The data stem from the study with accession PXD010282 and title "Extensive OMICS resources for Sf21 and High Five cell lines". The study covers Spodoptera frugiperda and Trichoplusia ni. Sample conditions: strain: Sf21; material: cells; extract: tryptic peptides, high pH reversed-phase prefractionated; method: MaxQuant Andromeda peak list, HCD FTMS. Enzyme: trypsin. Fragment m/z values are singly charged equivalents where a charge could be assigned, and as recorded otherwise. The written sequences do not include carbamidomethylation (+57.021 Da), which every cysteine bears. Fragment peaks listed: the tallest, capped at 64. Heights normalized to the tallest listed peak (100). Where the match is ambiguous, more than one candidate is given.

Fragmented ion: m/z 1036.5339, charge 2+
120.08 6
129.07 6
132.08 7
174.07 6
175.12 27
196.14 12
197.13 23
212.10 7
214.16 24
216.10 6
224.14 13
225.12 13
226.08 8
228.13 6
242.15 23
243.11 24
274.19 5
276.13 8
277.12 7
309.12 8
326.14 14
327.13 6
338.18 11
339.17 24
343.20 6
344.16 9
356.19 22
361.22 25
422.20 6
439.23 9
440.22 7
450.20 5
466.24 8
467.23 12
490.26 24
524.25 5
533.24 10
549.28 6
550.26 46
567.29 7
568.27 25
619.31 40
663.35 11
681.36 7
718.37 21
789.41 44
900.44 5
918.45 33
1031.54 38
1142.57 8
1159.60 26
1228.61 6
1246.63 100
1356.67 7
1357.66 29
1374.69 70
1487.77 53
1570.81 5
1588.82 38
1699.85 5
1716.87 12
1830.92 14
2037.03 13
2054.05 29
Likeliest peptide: QLNQTLQSQLEAVEESVR
Confidence: confident
Chemical formula: C86H146N26O33; Monoisotopic mass: 2071.0546 Da; Precursor error: -0.6 ppm; Explained intensity: 78%; From protein: SFRICE_007288 (LOC118263283, A0A2H1V2J8); Location: 163-180; Neutral mass: 2071.053 Da; Residues the ladder does not order: Q1-L2
Peaks accounted for: 175.12 y1; 214.16 a2; 216.10 int. QS; 224.14 b2-H2O; 225.12 b2-NH3; 228.13 int. LN; 242.15 b2; 243.11 int. NQ; 274.19 y2; 326.14 int. NQT-H2O; 338.18 b3-H2O; 339.17 b3-NH3; 343.20 int. QTL; 344.16 int. NQT; 356.19 b3; 361.22 y3; 466.24 b4-H2O; 467.23 b4-NH3; 490.26 y4; 567.29 b5-H2O; 568.27 b5-NH3; 619.31 y5; 681.36 b6-NH3; 718.37 y6; 789.41 y7; 900.44 y8-H2O; 918.45 y8; 1031.54 y9; 1142.57 y10-NH3; 1159.60 y10; 1228.61 y11-H2O; 1246.63 y11; 1356.67 y12-H2O; 1357.66 y12-NH3; 1374.69 y12; 1487.77 y13; 1570.81 y14-H2O; 1588.82 y14; 1699.85 y15-NH3; 1716.87 y15; 1830.92 y16